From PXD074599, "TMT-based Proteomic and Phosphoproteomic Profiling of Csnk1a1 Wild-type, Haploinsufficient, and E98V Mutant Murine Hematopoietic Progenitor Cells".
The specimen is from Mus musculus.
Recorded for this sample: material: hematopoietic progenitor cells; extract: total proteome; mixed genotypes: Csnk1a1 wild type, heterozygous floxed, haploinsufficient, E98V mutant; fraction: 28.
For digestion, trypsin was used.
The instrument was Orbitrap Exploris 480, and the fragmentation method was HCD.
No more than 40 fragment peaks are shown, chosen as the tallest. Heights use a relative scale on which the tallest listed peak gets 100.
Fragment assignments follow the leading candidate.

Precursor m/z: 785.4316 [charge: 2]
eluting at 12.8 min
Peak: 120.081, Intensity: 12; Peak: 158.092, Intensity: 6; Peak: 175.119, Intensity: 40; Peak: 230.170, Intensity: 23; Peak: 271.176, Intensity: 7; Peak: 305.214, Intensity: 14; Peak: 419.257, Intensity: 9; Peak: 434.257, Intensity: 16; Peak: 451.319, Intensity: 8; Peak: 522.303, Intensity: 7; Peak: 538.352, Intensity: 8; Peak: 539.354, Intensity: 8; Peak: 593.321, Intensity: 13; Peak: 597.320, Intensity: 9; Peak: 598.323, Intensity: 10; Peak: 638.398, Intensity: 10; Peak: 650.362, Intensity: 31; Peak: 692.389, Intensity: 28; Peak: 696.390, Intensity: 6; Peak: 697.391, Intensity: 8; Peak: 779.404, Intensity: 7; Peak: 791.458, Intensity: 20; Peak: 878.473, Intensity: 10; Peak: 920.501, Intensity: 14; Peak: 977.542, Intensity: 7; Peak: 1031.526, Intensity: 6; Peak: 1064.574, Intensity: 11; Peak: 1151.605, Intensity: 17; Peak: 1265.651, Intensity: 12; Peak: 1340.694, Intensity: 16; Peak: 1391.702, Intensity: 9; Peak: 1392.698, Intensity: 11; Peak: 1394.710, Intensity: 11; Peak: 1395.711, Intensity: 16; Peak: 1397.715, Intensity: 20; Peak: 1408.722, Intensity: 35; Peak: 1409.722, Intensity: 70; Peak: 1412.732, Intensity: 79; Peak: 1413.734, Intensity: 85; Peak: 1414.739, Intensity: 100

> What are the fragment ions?
175.119 [y(1) +R], 522.303 [y(4) +SFL], 650.362 [y(5) +Q], 779.404 [y(6) +E], 878.473 [y(7) +V], 977.542 [y(8) +V], 1064.574 [y(9) +S], 1151.605 [y(10) +S], 419.257 [b(1) +(+304.21)-N], 593.321 [b(3) +SS], 692.389 [b(4) +V], 791.458 [b(5) +V], 920.501 [b(6) +E], 158.092 [y(1)-NH3], 271.176 [y(2)-NH3], 1031.526 [b(7)-NH3], 120.081 [imm. F], 305.214 [intact tag]

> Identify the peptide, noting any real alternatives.
(+304.21)-NSSVVEQSFLR (99%)

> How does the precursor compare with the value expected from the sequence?
The m/z calculates to 785.4314, so the error is +0.2 ppm.

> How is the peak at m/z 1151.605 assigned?
At m/z 1151.605: y(10), corresponding to the last 10 residues (SSVVEQSFLR), charge 1+.